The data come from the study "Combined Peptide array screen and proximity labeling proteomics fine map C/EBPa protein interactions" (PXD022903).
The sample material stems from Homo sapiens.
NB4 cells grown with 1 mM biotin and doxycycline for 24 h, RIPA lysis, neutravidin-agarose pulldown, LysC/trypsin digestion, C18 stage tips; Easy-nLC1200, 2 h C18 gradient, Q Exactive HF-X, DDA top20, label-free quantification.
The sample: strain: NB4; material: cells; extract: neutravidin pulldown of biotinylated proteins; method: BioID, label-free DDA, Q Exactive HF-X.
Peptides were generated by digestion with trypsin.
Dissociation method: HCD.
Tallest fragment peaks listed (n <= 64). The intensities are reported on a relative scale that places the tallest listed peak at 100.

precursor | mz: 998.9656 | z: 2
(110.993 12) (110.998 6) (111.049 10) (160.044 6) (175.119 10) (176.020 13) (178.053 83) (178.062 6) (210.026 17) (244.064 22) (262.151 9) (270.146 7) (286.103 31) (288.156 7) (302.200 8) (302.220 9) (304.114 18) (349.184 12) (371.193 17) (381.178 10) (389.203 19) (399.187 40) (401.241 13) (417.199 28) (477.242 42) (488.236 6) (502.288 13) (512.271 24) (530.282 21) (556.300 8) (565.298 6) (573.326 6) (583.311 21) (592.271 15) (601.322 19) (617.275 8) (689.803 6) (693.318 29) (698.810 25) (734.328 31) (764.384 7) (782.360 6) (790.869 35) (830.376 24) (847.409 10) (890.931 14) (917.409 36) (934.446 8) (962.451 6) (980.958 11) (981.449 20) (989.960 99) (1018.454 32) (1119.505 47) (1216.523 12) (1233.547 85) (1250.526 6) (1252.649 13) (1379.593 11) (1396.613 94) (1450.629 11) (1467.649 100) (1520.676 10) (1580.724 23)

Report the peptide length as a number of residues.
Length: 18 residues.

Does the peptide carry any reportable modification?
Modifications to report: none.

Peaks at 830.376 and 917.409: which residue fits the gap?
Observed 87.033, residue mass 87.032, matched to serine (S).

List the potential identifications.
ESSLLAYNTTSHTDQSSR [0.99]

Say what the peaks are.
175.119 is y1, 262.151 is y2, 270.146 is int SSL-H2O, 286.103 is b3-H2O, 288.156 is int SSL, 304.114 is b3, 349.184 is y3, 389.203 is a4, 399.187 is b4-H2O, 401.241 is int SSLL, 417.199 is b4, 477.242 is y4, 502.288 is a5, 512.271 is b5-H2O, 530.282 is b5, 573.326 is a6, 583.311 is b6-H2O, 592.271 is y5, 601.322 is b6, 617.275 is y11^2, 689.803 is y12-H2O^2, 693.318 is y6, 698.810 is y12^2, 734.328 is y13^2, 764.384 is b7, 782.360 is y14-NH3^2, 790.869 is y14^2, 830.376 is y7, 847.409 is y15^2, 890.931 is y16^2, 917.409 is y8, 934.446 is y17^2, 962.451 is b9-NH3, 989.960 is precursor-H2O^2, 1018.454 is y9, 1119.505 is y10, 1216.523 is y11-NH3, 1233.547 is y11, 1379.593 is y12-NH3, 1396.613 is y12, 1450.629 is y13-NH3, 1467.649 is y13, 1580.724 is y14